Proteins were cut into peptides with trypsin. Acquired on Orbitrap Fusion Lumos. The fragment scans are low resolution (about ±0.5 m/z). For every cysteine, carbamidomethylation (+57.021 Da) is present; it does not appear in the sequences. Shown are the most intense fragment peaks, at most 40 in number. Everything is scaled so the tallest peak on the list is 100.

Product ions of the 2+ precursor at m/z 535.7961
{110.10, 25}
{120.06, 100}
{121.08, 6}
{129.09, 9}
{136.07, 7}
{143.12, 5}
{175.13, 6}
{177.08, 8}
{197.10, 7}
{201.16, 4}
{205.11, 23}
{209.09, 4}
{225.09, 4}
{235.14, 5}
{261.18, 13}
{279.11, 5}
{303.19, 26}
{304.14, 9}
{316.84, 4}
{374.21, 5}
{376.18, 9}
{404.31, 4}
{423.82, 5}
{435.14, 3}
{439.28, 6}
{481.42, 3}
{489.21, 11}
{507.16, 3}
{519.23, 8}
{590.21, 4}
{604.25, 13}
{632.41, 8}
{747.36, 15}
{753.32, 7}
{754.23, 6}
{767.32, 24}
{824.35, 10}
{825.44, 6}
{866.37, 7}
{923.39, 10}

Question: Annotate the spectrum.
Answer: 175.13 y1 | 303.19 y2 | 404.31 y3 | 519.23 y4 | 632.41 y5 | 316.84 y5 2+ | 747.36 y6 | 374.21 y6 2+ | 423.82 y7 2+ | 225.09 b2 | 439.28 b4 | 197.10 a2

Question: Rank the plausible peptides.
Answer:
1. (-17.03)-QIVDLDTKR 99%